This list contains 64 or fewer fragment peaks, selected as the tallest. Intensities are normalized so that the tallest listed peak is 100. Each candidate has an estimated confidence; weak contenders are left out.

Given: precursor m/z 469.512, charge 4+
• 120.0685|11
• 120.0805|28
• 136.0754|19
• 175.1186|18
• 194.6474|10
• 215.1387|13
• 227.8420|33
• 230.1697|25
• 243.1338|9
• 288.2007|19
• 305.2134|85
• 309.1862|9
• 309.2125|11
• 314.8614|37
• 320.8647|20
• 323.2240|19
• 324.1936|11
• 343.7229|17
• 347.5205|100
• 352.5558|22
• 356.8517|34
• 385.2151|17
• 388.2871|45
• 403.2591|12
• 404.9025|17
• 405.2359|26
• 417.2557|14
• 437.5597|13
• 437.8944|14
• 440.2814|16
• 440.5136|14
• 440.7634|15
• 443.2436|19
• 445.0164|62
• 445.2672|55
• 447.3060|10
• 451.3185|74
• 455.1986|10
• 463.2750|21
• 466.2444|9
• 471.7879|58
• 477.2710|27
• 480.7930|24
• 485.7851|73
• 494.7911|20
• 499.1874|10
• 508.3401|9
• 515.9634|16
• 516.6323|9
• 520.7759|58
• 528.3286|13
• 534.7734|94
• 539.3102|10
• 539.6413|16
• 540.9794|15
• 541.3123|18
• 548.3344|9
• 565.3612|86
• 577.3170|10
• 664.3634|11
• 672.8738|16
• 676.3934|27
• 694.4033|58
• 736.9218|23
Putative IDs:
* (+304.21)-RRS(+79.97)FHIENK(+304.21) - very high, 99%
Modifications: a TMTpro tag on the N-terminus, phosphorylation on S3 and a TMTpro tag on K9
Matched intensity: 44%
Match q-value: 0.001
Source protein: Kinesin-like protein KIF16B (KIF16B, Q96L93)
Observed mass: 1874.019 Da
Residues the ladder does not order: R1-R2, S3-F4
Annotated peaks: 120.0805: immonium F | 305.2134: tag ion | 309.2125: b2++ | 343.7229: b3-H3PO4++ | 356.8517: b5+++ | 417.2557: b4-H3PO4++ | 437.5597: b7+++ | 437.8944: b7+++ iso1 | 445.0164: parent-H3PO4++++ | 445.2672: parent-H3PO4++++ iso1 | 451.3185: y1 | 466.2444: b4++ | 485.7851: b5-H3PO4++ | 534.7734: b5++ | 548.3344: y2-NH3 | 565.3612: y2 | 676.3934: y3-H2O | 694.4033: y3

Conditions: Species: Homo sapiens. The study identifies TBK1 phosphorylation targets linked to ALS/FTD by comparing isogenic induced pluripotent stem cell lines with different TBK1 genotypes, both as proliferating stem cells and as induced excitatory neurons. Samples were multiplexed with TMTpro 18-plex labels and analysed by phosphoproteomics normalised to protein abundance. Sample conditions: method: TMTpro 18-plex, Orbitrap HCD MS2. Enzyme used for proteolysis: trypsin. Which fragmentation method? HCD.